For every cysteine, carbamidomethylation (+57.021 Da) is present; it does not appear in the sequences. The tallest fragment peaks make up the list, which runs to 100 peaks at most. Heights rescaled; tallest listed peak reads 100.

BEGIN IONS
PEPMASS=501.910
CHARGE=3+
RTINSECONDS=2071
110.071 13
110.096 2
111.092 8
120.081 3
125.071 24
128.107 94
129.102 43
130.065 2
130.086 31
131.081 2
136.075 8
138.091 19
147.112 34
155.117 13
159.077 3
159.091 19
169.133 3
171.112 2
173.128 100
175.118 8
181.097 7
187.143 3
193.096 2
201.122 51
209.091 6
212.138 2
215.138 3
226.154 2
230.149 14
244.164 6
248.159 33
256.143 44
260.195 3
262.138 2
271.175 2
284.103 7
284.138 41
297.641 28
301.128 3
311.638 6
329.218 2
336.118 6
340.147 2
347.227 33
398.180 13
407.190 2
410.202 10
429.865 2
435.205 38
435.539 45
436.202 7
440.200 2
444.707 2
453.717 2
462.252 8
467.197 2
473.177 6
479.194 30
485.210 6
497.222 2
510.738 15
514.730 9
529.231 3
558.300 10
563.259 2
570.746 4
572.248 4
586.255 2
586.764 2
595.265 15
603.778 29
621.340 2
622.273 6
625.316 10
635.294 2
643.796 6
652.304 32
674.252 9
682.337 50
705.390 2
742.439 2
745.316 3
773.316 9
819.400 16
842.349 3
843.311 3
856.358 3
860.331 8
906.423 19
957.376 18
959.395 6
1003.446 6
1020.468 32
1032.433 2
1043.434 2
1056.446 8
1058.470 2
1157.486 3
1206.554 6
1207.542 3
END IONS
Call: VTPWNSHGYDVTK
Probability: 99%
Modified residues: none
Chemical formula: C68H98N18O21
Theoretical neutral mass: 1502.7154 Da
Share of listed intensity explained: 66%
Bond coverage: 11 of 12
Source protein: Chitinase domain-containing protein 1 (CHID1, Q9BWS9)
Residues: 85-97
Protein's organism: Homo sapiens
Peaks accounted for: y1 at 147.112; y2 at 248.159; y3 at 347.227; y4 at 462.252; y5 at 625.316; y6 at 682.337; y7 at 819.400; y7 2+ at 410.202; y8 at 906.423; y8 2+ at 453.717; y9 at 1020.468; y9 2+ at 510.738; y10 at 1206.554; y10 2+ at 603.778; y11 2+ at 652.304; y11 3+ at 435.205; b2 at 201.122; b10 at 1157.486; y1-H2O at 129.102; y1-NH3 at 130.086; y2-H2O at 230.149; y3-H2O at 329.218; y9-NH3 at 1003.446; y10-NH3 2+ at 595.265; y11-NH3 2+ at 643.796; a2 at 173.128; int PW-CO at 256.143; int PW at 284.138; int WN at 301.128; int GYD at 336.118; int PWN at 398.180; int HGYD at 473.177; int PWNS at 485.210; int PWNSH at 622.273; imm H at 110.071; imm Y at 136.075; imm W at 159.091; y11 3+ isotope at 435.539

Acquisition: Sample: Homo sapiens. Method used for fragmentation: HCD.